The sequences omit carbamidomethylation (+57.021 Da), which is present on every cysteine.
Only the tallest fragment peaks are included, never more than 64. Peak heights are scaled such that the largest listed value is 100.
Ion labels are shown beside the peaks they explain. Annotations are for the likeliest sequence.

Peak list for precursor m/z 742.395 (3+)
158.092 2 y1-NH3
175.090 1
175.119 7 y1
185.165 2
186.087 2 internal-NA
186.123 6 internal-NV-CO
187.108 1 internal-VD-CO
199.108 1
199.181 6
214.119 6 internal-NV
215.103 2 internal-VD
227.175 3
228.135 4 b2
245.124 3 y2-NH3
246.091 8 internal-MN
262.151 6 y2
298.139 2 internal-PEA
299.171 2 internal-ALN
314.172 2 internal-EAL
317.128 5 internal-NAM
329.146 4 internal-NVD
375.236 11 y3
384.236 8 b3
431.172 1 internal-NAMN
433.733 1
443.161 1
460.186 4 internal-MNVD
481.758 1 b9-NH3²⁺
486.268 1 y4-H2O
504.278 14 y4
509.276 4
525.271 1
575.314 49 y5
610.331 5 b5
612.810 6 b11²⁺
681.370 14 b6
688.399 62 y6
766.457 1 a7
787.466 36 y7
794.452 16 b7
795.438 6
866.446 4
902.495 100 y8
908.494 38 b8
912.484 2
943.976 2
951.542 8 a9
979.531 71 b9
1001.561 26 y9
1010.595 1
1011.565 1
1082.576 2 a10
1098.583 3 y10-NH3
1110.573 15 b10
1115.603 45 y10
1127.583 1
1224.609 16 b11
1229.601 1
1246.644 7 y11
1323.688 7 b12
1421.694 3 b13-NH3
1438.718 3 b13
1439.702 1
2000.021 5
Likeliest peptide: INRPEALNAMNVDVIAELSR
Probability correct: 99%
Modified residues: none
Calculated mass: 2224.1634 Da
Backbone bonds with an ion: 17 of 19
Taxon: Nitrososphaera viennensis
Residues whose order the peaks leave open: I1-N2, P4-E5

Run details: Sample origin: Nitrososphaera viennensis EN76. Experimental condition: strain: EN76; material: cells; treatment: copper limitation (TETA chelator); time: 13 days; extract: TRIzol protein extract. Digestion of the proteins employed trypsin. MS/MS acquired on Q Exactive Plus. Where isotope peaks gave a fragment's charge, it was converted to its singly charged m/z.